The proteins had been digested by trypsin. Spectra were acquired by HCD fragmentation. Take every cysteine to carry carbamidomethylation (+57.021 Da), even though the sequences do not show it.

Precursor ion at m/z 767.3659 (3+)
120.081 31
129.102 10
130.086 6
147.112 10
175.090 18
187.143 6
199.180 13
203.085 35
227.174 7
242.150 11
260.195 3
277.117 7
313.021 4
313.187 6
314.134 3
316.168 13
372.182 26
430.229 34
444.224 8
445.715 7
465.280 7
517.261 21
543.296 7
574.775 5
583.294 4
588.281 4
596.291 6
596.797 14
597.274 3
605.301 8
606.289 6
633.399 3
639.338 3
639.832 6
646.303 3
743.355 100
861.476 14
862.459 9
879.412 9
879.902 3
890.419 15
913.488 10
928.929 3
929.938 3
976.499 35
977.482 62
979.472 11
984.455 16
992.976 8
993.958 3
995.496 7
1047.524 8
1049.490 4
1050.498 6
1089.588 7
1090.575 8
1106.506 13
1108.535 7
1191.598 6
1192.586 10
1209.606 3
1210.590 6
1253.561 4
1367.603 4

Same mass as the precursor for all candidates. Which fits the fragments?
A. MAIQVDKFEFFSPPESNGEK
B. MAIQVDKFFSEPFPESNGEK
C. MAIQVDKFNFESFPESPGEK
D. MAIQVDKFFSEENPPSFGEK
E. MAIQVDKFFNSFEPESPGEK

MAIQVDKFNFESFPESPGEK, labeled C.

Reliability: confident
Fragment assignments:
* 120.08 = immonium F
* 129.10 = y1-H2O+
* 130.09 = y1-NH3+
* 147.11 = y1+
* 175.09 = a2+
* 203.09 = b2+
* 242.15 = internal IQ
* 277.12 = internal FE
* 313.19 = internal AIQ
* 314.13 = internal PES
* 316.17 = b3+
* 372.18 = y7++
* 430.23 = y4+
* 444.22 = b4+
* 445.72 = y8++
* 517.26 = y5+
* 543.30 = b5+
* 646.30 = y6+
* 743.36 = y7+
* 879.41 = y15++
* 890.42 = y8+
* 928.93 = y16++
* 984.46 = b17++
* 992.98 = y17++
* 1047.52 = b9+
* 1049.49 = y18++
* 1106.51 = y10+
* 1253.56 = y11+
* 1367.60 = y12+